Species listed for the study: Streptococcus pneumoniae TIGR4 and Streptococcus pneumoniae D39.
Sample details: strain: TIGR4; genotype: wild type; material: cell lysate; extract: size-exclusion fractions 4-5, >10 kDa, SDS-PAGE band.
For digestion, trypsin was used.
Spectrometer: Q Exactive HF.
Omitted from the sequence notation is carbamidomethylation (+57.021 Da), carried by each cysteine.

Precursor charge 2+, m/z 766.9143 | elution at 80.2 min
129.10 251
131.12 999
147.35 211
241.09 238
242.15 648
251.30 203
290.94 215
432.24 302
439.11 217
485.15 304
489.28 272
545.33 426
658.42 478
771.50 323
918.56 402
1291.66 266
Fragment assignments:
432.24 y4
545.33 y5 +L
658.42 y6 +L
771.50 y7 +L
918.56 y8 +F
1291.66 y11 +EED
242.15 b2 +LQ
129.10 y1-H2O
Peptide: LQEEDFLLLEGVK, 0.99
Monoisotopic mass: 1531.8134 Da | Precursor error: +0.4 ppm | Intensity explained: 54% | Cleavages seen: 6 of 12 | From protein: DNA ligase (ligA, Q04KH2) | Position in protein: 463-475